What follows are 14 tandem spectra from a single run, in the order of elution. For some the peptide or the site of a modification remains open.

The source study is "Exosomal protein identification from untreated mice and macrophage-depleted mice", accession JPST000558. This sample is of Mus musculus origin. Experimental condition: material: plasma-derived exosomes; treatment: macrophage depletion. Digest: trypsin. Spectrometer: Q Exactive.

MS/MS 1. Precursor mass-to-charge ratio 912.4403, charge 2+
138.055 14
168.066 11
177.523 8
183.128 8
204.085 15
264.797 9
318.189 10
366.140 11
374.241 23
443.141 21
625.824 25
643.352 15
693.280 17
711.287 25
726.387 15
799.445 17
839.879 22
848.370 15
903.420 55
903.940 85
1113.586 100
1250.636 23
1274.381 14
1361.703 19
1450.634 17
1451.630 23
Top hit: EEDSLHWQRPGDVQK
Posterior probability: 0.90
Protein: Pregnancy zone protein (Pzp, Q61838)
Annotated peaks: y9 1113.586, precursor-NH3^2 903.940, precursor-H2O^2 903.420, b6 711.287, y10^2 625.824, b12 13C 1451.630, y10 1250.636, y3 374.241, b4-H2O 443.141, b12 1450.634, b6-H2O 693.280, y7 799.445, y6 643.352

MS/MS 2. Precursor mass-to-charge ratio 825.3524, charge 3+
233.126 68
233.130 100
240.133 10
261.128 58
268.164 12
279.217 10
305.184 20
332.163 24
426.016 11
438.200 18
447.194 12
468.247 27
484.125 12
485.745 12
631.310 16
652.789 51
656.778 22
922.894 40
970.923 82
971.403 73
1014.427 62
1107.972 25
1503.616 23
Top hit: M[Oxidation]LADSPPQDHSC[Carbamidomethyl]C[Carbamidomethyl]SGALYYGTK
Posterior probability: 0.90
Protein: Inter-alpha-trypsin inhibitor heavy chain H2 (Itih2, Q61703)
Annotated peaks: a2 233.130, y17^2 970.923, b9 971.403, y18^2 1014.427, b2 261.128, y4 468.247, b3 332.163, y13 1503.616, y3 305.184, internal-PPQD 438.200, y5 631.310, b4 447.194, b3-CH4SO 268.164

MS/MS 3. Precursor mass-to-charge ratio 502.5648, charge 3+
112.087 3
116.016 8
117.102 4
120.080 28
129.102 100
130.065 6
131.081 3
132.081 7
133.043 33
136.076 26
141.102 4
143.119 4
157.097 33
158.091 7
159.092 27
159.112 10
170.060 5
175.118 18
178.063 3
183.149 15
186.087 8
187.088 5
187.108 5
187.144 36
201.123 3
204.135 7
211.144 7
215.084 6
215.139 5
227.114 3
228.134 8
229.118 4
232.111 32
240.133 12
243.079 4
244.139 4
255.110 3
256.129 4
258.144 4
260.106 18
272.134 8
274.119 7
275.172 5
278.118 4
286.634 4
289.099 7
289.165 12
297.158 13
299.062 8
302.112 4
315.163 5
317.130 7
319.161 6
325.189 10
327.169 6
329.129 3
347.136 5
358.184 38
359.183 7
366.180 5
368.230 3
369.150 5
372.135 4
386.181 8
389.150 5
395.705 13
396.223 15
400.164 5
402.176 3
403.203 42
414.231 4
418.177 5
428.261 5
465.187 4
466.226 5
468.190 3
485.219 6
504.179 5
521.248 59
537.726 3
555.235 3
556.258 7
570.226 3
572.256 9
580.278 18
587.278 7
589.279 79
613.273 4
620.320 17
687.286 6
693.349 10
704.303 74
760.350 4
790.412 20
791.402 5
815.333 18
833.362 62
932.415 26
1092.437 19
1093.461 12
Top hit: GVASVC[Carbamidomethyl]VEDWNNR
Posterior probability: 0.99
Protein: Immunoglobulin heavy constant mu (Ighm, P01872)
Annotated peaks: a2 129.102, y4 589.279, y5 704.303, y6 833.362, y3 403.203, b2 157.097, immonium C(cam) 133.043, internal-VC[Carbamidomethyl]-CO 232.111, immonium W 159.092, y7 932.415, y8 1092.437, internal-VC[Carbamidomethyl] 260.106, y6-H2O 815.333, y1 175.118, b5-H2O 396.223, b4-H2O 297.158, internal-VAS-H2O 240.133, y2 289.165, internal-SV-CO 159.112, y4-NH3 572.256, b3 228.134, y3-NH3 386.181, y2-NH3 272.134, b6-H2O 556.258, y1-NH3 158.091, internal-DW-CO 274.119, y5-NH3 687.286, internal-SVC[Carbamidomethyl] 347.136, internal-C[Carbamidomethyl]VE 389.150, b4 315.163, internal-SV 187.108, b5 414.231, y4-NH3^2 286.634, internal-DW 302.112, internal-VAS 258.144, internal-VE 229.118, y8-H2O^2 537.726, immonium R-NH3 112.087, internal-VE-CO 201.123

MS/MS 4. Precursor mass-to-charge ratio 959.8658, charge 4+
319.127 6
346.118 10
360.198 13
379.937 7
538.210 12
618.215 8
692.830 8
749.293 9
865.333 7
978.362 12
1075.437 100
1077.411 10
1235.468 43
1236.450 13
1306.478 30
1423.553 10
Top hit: GQC[Carbamidomethyl]LDGQC[Carbamidomethyl]IC[Carbamidomethyl]DEGFTGEDC[Carbamidomethyl]SQLAC[Carbamidomethyl]PNDC[Carbamidomethyl]NDQGR
Posterior probability: 0.60
Not ruled out: other, 0.40
Annotated peaks: y9 1075.437, y10 1235.468, y11 1306.478, y3 360.198, y9^2 538.210, y8 978.362, b3 346.118, y6 749.293

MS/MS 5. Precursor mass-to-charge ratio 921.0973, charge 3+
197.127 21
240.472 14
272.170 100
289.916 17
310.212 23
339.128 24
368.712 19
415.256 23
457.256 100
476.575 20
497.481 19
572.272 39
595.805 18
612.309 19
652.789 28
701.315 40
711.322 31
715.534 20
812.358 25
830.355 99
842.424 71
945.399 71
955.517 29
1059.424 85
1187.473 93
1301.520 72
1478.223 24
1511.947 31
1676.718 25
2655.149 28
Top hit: LTLSGSDSVILGDTTNGANDEEDGQPR
Posterior probability: 0.90
Protein: Serine incorporator 3 (Serinc3, Q9QZI9)
Annotated peaks: y2 272.170, y7 830.355, y11 1187.473, y9 1059.424, y12 1301.520, b9-H2O 842.424, y6 701.315, y5 572.272, y7-H2O 812.358, b3-H2O 310.212, b4 415.256, b2-H2O 197.127

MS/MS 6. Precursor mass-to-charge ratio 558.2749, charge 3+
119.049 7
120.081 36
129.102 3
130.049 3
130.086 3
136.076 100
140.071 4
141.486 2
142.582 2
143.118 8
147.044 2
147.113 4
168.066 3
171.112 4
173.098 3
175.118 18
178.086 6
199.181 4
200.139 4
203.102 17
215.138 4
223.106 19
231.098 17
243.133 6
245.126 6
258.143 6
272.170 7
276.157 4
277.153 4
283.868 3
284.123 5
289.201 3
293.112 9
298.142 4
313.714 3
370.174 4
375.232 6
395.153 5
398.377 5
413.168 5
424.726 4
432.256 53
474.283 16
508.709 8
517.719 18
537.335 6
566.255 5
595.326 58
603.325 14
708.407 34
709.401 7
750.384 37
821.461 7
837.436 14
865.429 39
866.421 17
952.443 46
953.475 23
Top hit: EATEYEIELYGISR
Posterior probability: 0.90
Protein: Tenascin (Tnc, Q80YX1)
Annotated peaks: immonium Y 136.076, y5 595.326, y4 432.256, y6 708.407, y1 175.118, y7 837.436, internal-GIS 258.143, y3 375.232, y2-NH3 245.126, b3-H2O 284.123, b4-H2O 413.168

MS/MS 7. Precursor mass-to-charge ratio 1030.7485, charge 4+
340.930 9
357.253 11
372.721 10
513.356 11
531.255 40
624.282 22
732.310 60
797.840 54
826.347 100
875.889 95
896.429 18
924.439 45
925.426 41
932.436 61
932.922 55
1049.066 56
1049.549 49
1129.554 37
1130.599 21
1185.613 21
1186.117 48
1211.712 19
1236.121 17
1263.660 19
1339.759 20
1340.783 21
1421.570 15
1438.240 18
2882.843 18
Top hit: RPPDAGGC[Carbamidomethyl]LHADTDMGVLC[Carbamidomethyl]PTGC[Carbamidomethyl]TLQQTLLNQERPIK
Posterior probability: 0.90
Protein: Fibrinogen beta chain (Fgb, Q8K0E8)
Annotated peaks: b16^2 826.347, b17^2 875.889, b18^2 932.436, b14^2 732.310, y18^2 1049.066, b15^2 797.840, y20^2 13C 1186.117, b9 924.439, b10^2 531.255, b12^2 624.282, y20^2 1185.613, y11 1339.759, y22^2 1263.660, y10 1211.712, y3 357.253, y4 513.356

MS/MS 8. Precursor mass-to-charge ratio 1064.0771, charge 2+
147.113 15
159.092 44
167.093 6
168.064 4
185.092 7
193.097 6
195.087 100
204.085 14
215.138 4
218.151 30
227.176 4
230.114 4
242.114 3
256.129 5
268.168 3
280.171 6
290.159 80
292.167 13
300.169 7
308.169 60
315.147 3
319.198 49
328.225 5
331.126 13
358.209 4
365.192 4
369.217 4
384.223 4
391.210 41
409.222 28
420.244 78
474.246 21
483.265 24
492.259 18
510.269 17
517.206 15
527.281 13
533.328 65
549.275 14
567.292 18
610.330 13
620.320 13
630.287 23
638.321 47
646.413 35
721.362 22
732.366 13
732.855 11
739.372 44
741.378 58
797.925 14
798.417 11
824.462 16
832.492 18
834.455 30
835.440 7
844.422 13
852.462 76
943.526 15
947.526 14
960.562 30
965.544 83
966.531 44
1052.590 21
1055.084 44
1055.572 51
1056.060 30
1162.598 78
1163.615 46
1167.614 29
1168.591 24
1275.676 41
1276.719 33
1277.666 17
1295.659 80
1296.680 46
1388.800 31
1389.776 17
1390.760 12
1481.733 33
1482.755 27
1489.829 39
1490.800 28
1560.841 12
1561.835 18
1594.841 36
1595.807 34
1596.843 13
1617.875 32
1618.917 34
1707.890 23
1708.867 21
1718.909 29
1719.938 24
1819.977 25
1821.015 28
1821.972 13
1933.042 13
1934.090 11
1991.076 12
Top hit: HGLTTGATLISDQWLLTTAK
Posterior probability: 0.99
Protein: Haptoglobin (Hp, Q61646)
Annotated peaks: b2 195.087, b10 965.544, b13 1295.659, b3-H2O 290.159, y4 420.244, y10 1162.598, b9 852.462, y5 533.328, b3 308.169, b14^2 741.378, precursor-NH3^2 1055.572, y3 319.198, b7 638.321, immonium W 159.092, b8 739.372, precursor-H2O^2 1055.084, b4-H2O 391.210, y11 1275.676, y13 1489.829, b15 1594.841, y6 646.413, b14 1481.733, y15 1617.875, y12 1388.800, b9-H2O 834.455, y8 960.562, y2 218.151, b12 1167.614, y16 1718.909, b4 409.222, y17 1819.977, b16 1707.890, b8-H2O 721.362, b11 1052.590, y7 832.492, b5-H2O 492.259, b6 567.292, y14 13C 1561.835, b5 510.269, b13-H2O 1277.666, a9 824.462, y1 147.113, y8-NH3 943.526, internal-SDQW 517.206, b6-H2O 549.275, b15^2 797.925, b10-H2O 947.526, b7-H2O 620.320, a7 610.330, internal-SDQ 331.126, b14-H2O^2 732.366, y18 1933.042, y14 1560.841, b14-NH3^2 732.855, internal-WL 300.169, a2 167.093, internal-TLI 328.225, internal-LI 227.176, internal-LT 215.138, internal-TGA 230.114, internal-QW 315.147

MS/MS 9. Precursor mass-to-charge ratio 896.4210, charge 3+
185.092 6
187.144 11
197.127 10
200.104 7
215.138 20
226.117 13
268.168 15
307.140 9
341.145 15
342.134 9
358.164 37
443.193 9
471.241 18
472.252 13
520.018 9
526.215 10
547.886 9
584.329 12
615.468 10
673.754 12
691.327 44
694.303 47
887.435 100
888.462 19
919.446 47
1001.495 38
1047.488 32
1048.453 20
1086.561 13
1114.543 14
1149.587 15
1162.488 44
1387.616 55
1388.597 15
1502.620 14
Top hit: ILDELLQTC[Carbamidomethyl]VDPQDC[Carbamidomethyl]PVC[Carbamidomethyl]EVAGR
Posterior probability: 0.90
Protein: von Willebrand factor (Vwf, Q8CIZ8)
Annotated peaks: y8 887.435, y12 1387.616, y12^2 694.303, y6 691.327, y10 1162.488, y9 1047.488, b4 471.241, internal-DPQ 341.145, y13 1502.620, internal-PQ 226.117, b9 1086.561, b5 584.329, internal-PV 197.127

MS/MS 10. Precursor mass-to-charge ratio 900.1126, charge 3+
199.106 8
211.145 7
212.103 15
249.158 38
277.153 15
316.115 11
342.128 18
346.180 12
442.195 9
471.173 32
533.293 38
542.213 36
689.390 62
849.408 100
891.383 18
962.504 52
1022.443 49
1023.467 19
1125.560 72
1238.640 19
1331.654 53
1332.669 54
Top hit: YLSISNIQPEDEAIYIC[Carbamidomethyl]GVGDTIK
Posterior probability: 0.90
Protein: Immunoglobulin lambda variable 3 (Iglv3, A0A0B4J1K5)
Annotated peaks: y8 849.408, y10 1125.560, y7 689.390, y9 962.504, y5 533.293, a2 249.158, internal-PEDEA 542.213, internal-PEDE 471.173, y11 1238.640, internal-PED 342.128, b2 277.153, b3-H2O 346.180, internal-DEA 316.115

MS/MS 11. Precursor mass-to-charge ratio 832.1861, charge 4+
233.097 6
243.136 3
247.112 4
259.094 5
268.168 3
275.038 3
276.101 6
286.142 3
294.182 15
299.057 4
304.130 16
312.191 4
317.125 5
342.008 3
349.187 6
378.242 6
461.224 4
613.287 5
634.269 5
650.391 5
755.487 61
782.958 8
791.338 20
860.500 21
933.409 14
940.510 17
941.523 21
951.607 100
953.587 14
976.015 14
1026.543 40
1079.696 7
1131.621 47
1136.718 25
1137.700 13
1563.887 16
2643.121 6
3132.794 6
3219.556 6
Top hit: TMAFLEEELPITAC[Carbamidomethyl]GVYTYGKPVPGLVTLR
Posterior probability: 0.90
Protein: Pregnancy zone protein (Pzp, Q61838)
Annotated peaks: y9 951.607, y7 755.487, y21^2 1131.621, y19^2 1026.543, y11 1136.718, y16^2 860.500, y17^2 940.510, b3 304.130, y14 1563.887, internal-PVP 294.182, y18^2 976.015, b8-H2O 933.409, y10 1079.696, b2 233.097, y7^2 378.242, internal-YGK 349.187, internal-C[Carbamidomethyl]GV 317.125, internal-EE 259.094, y12^2 650.391, internal-PIT 312.191, internal-LE 243.136, internal-PGL 268.168

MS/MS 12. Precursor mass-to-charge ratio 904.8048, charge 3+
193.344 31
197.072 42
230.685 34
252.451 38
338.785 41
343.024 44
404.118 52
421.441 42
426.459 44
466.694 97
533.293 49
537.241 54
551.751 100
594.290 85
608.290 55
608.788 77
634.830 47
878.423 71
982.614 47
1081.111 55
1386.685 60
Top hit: [Gln->pyro-Glu]-QRGPDEEHLGILGPVIWAEVGDTIK
Posterior probability: 0.60
Not ruled out: other, 0.40
Annotated peaks: b10^2 551.751, b8^2 466.694, b11^2 13C 608.788, b11^2 608.290, b5 537.241, y5 533.293

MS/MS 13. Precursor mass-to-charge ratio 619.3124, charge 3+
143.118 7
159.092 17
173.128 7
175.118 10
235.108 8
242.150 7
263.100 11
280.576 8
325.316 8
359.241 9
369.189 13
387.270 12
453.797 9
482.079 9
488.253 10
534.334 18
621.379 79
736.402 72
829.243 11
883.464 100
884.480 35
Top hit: LSWTADEGIFDSFVIR
Posterior probability: 0.90
Protein: Tenascin (Tnc, Q80YX1)
Annotated peaks: y7 883.464, y5 621.379, y6 736.402, y4 534.334, immonium W 159.092, b3-H2O 369.189, y3 387.270, internal-FD 263.100, y1 175.118, b4 488.253, internal-SF 235.108, a2 173.128

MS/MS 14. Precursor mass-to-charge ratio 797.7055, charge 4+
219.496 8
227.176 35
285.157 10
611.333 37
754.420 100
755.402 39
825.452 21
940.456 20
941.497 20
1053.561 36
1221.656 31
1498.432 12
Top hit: LLLFSPSVVNLGTPLSVGVQLLDAPPGQEVK
Posterior probability: 0.60
Not ruled out: other, 0.40
Annotated peaks: y7 754.420, y10 1053.561, b2 227.176, y8 825.452, internal-NLG 285.157